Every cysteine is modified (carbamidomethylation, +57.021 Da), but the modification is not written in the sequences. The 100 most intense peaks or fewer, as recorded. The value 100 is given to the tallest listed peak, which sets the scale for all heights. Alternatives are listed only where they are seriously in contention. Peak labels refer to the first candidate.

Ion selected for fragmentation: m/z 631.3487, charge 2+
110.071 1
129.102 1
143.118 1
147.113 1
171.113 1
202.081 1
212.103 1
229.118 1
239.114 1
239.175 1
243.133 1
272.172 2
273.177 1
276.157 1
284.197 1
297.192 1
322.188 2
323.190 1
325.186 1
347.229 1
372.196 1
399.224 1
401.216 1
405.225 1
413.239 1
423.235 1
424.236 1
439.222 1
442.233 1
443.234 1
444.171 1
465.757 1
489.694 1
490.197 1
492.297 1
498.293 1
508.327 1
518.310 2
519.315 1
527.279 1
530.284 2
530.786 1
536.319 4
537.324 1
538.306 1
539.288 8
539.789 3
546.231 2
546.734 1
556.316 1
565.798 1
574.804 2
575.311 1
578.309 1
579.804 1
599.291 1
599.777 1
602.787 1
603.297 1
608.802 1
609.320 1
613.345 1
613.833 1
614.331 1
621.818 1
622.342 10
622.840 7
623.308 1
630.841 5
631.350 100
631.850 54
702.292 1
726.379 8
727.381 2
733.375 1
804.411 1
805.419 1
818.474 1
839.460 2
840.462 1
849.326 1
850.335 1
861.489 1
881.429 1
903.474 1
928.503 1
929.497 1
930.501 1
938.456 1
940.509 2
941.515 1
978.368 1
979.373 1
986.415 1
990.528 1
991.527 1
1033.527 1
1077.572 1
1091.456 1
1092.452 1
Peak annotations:
272.172,y2
401.216,y3
726.379,y6
839.460,y7
940.509,y8
1077.572,y9
539.288,y9++
574.804,y10++
322.188,b3
423.235,b4
536.319,b5
861.489,b8
990.528,b9
530.284,y9-H2O++
565.798,y10-H2O++
405.225,b4-H2O
518.310,b5-H2O
508.327,a5
622.342,prec-H2O++
631.350,prec++
229.118,VE internal
239.114,HT internal
110.071,immonium H
273.177,y2 13C
323.190,b3 13C
424.236,b4 13C
519.315,b5-H2O 13C
530.786,y9-H2O++ 13C
537.324,b5 13C
539.789,y9++ 13C
622.840,prec-H2O++ 13C
631.850,prec++ 13C
727.381,y6 13C
840.462,y7 13C
941.515,y8 13C
991.527,b9 13C
Candidate: LAHTLPVEEPR
Confidence: almost certain, 99%
Lower-ranked matches: n/a
PTMs: none; Calculated mass: 1260.6826 Da; Share of listed intensity explained: 88%; Order taken from the database: P6-E8, P10-R11

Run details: The peptide ions were fragmented by HCD. Material: synthetic peptides.